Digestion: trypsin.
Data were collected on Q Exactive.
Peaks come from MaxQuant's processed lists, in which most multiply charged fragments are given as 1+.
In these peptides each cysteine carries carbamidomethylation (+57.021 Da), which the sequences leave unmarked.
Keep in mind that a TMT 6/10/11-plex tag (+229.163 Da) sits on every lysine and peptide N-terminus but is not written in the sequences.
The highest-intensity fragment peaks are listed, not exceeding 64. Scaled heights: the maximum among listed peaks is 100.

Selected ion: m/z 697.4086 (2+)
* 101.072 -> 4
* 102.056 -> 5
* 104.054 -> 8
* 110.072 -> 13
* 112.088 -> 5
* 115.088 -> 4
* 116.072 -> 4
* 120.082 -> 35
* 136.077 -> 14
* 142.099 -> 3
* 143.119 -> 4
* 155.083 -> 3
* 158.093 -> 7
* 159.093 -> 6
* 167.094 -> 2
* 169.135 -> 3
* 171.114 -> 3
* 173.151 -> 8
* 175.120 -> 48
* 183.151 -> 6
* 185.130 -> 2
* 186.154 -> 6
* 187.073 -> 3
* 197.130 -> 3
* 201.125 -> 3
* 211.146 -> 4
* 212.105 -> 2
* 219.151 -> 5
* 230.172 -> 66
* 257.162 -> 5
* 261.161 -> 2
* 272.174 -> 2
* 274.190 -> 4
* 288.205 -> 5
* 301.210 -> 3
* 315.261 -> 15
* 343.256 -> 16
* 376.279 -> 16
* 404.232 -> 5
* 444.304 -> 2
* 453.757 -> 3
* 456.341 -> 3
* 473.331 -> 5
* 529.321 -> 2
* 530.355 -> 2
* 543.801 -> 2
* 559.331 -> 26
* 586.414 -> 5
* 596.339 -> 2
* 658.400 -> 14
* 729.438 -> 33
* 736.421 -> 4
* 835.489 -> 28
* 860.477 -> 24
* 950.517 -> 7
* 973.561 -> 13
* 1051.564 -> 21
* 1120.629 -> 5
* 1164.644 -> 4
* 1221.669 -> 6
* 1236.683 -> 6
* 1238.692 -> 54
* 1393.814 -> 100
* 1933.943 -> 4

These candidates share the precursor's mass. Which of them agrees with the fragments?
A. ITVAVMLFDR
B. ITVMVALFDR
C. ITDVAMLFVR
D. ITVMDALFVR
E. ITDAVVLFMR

C, i.e. ITDVAMLFVR. b and y ions matched to peaks: 5 for A, 5 for B, 14 for C, 9 for D and 8 for E.

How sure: 0.99
Explained peaks:
imm. M	104.054
imm. R-17	112.088
imm. F	120.082
internal VA-28	143.119
y1-17	158.093
internal VA	171.114
y1	175.120
whole tag	230.172
y2-17	257.162
internal LF	261.161
y2	274.190
a1	315.261
b1	343.256
y3-17	404.232
b2	444.304
b3	559.331
b4	658.400
b5	729.438
y6	736.421
y7	835.489
b6	860.477
y8	950.517
b7	973.561
y9	1051.564
b8	1120.629
prec	1393.814